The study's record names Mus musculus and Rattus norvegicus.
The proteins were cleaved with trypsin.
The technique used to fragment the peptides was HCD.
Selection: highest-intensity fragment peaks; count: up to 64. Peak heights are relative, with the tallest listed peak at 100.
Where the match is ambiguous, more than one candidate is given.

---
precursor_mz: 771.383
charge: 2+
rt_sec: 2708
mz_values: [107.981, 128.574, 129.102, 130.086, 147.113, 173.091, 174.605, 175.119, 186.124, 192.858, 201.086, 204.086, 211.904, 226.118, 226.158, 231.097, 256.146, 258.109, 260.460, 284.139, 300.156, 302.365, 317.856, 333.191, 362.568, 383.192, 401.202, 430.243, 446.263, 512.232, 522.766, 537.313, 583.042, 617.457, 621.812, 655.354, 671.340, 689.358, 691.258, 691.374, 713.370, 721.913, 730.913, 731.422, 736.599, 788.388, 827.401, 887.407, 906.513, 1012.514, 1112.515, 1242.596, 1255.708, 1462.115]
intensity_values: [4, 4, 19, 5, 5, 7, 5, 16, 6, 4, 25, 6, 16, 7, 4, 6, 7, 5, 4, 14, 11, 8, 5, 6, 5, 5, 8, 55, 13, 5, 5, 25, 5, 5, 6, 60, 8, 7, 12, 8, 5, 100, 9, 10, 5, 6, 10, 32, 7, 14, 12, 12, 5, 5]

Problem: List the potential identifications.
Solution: AEVTEGKGDPQPWK [secure, 99%]

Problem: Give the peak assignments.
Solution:
129.10 y1-H2O
130.09 y1-NH3
147.11 y1
173.09 a2
186.12 int. GK
201.09 b2
226.12 int. PQ
231.10 int. TE
256.15 int. PW-CO
284.14 int. PW
300.16 b3
333.19 y2
383.19 b4-H2O
401.20 b4
430.24 y3
512.23 b5-H2O
621.81 y11²⁺
655.35 y5
671.34 y12²⁺
827.40 y7
887.41 b9
1012.51 y9
1112.52 b11
1242.60 y11

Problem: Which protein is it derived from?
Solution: G protein-regulated inducer of neurite outgrowth 1 (Gprin1, Q3UNH4, Mus musculus), residues 452 to 465.